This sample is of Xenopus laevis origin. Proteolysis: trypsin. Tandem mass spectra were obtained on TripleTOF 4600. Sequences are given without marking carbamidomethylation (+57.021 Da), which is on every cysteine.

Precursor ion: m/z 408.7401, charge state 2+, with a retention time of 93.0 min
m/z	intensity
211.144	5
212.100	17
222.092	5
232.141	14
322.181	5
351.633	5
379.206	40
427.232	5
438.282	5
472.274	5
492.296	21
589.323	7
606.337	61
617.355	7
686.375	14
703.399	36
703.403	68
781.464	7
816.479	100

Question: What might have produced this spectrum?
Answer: LPNLFGR - 99%

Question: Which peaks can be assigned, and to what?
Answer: b2 = 211.144, y2 = 232.141, y3 = 379.206, y4 = 492.296, y5 = 606.337, y6-NH3 = 686.375, y6 = 703.399, p = 816.479

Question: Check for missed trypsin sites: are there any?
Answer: No missed sites.

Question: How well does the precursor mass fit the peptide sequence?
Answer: The calculated m/z is 408.7400, so the error is +0.3 ppm.

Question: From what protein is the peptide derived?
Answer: Sorting and assembly machinery component 50 homolog A (samm50-a, Q7ZWS5), residues 148 to 154 (shared; other genes: 2).